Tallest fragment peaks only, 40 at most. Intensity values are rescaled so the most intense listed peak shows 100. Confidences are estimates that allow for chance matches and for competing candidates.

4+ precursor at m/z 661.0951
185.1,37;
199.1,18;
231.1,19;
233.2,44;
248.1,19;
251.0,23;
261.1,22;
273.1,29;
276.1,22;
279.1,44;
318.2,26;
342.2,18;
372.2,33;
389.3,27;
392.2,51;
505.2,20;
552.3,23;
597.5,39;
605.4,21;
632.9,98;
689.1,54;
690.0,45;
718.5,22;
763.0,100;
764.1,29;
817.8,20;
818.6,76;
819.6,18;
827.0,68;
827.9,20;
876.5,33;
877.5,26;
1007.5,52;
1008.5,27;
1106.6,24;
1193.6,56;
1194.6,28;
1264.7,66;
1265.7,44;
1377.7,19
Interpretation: YDLLVSNAIQFLASVC[+57.0215]ER[+10.0083]PHYK[+8.0142]
Estimated confidence: 0.99
Alternative assignments: none found
Modified residues: carbamidomethylation on C16, a heavy SILAC label on R18 and a heavy SILAC label on K22
Theoretical neutral mass: 2640.3489 Da
Precursor mass error: +0.9 ppm
From protein: Exportin-2 (CSE1L, P55060)
Location: 310-331
Taxon: Homo sapiens
Peak identities: 251.0: a2 | 261.1: b2-H2O | 279.1: b2 | 318.2: y2 | 392.2: b3 | 505.2: b4 | 552.3: y4 | 597.5: y9(2+) | 632.9: b11(2+) | 689.1: y11(2+) or b12(2+) | 718.5: y5 | 763.0: y12(2+) | 817.8: b15(2+) or y13-H2O(2+) | 827.0: y13(2+) | 876.5: b8 | 1007.5: y7 | 1008.5: y7 iso1 | 1106.6: y8 | 1193.6: y9 | 1194.6: y9 iso1 | 1264.7: y10 or b11 | 1377.7: y11 or b12

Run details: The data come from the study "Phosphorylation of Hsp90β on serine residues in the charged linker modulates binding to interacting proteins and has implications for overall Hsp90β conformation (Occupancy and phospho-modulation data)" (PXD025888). The sample was taken from Homo sapiens. The mass spectrometer used for acquisition was Orbitrap Fusion. Fragments were measured at unit resolution, so match them within 0.5 m/z.